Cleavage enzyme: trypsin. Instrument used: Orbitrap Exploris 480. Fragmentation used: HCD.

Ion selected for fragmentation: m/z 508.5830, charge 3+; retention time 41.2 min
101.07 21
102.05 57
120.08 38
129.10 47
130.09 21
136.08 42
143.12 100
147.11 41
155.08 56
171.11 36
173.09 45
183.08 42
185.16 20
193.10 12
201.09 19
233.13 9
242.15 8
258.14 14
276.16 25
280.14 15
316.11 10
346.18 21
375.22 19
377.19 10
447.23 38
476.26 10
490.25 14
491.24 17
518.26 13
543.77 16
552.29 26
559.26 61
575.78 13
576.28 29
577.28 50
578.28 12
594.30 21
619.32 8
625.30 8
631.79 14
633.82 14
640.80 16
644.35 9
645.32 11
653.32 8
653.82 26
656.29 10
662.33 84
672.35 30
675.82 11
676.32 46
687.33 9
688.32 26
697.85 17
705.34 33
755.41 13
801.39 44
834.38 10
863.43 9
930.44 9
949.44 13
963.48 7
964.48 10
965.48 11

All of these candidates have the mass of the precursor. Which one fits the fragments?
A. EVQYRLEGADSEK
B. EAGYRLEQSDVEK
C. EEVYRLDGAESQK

The answer is B, EAGYRLEQSDVEK.

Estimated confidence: confident
Annotation: 147.11 [y_1], 276.16 [y_2], 375.22 [y_3], 490.25 [y_4], 705.34 [y_6], 834.38 [y_7], 552.29 [y_9 2+], 633.82 [y_10 2+], 662.33 [y_11 2+], 697.85 [y_12 2+], 201.09 [b_2], 129.10 [y_1-H2O], 130.09 [y_1-NH3], 258.14 [y_2-H2O], 687.33 [y_6-H2O], 688.32 [y_6-NH3], 543.77 [y_9-NH3 2+], 625.30 [y_10-NH3 2+], 653.32 [y_11-H2O 2+], 653.82 [y_11-NH3 2+], 183.08 [b_2-H2O], 559.26 [b_5-H2O], 280.14 [b_5-H2O 2+], 672.35 [b_6-H2O], 801.39 [b_7-H2O], 930.44 [b_8-NH3], 102.05 [a_1], 173.09 [a_2], 377.19 [int GYR], 101.07 [Imm-Q], 136.08 [Imm-Y]